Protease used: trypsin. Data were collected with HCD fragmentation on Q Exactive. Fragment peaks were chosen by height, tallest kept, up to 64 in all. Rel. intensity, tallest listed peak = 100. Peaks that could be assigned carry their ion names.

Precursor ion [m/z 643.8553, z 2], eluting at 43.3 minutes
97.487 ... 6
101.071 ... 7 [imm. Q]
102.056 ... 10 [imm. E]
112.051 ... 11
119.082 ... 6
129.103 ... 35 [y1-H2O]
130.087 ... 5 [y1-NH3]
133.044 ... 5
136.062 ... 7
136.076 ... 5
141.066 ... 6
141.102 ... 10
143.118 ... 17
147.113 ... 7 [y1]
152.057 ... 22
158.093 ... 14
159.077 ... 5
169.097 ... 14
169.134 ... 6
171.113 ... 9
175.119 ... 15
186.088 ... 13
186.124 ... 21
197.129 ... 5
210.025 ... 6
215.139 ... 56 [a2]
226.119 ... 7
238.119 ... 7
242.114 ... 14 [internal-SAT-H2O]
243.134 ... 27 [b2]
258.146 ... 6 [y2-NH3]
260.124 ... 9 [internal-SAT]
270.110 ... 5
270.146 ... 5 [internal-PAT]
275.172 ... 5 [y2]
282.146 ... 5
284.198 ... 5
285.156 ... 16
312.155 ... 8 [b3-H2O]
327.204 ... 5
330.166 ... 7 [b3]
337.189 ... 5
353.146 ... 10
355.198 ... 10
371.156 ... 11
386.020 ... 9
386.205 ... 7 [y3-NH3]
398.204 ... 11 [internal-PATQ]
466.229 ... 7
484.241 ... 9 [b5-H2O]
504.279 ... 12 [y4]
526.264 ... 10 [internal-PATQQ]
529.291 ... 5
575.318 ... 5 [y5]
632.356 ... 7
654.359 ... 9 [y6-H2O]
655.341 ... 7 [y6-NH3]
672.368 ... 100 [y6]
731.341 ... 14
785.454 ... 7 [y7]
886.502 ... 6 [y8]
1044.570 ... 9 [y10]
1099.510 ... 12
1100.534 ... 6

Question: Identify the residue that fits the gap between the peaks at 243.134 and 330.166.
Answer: The residue mass of serine (S) is 87.032, which matches the gap of 87.032.

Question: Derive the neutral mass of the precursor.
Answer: Multiplying (m/z − 1.00728) by 2 gives a neutral mass of 1285.696 Da.

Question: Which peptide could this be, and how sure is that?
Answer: IESATIPATQQK
Confidence: secure

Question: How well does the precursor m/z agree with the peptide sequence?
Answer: The error is +6.4 ppm relative to the theoretical m/z of 643.8512.

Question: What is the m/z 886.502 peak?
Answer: The ion observed at m/z 886.502 is y8. It represents the last 8 residues (TIPATQQK), charge 1+.

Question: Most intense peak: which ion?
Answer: Identity of m/z 672.368: y6 - the last 6 residues (PATQQK), charge 1+.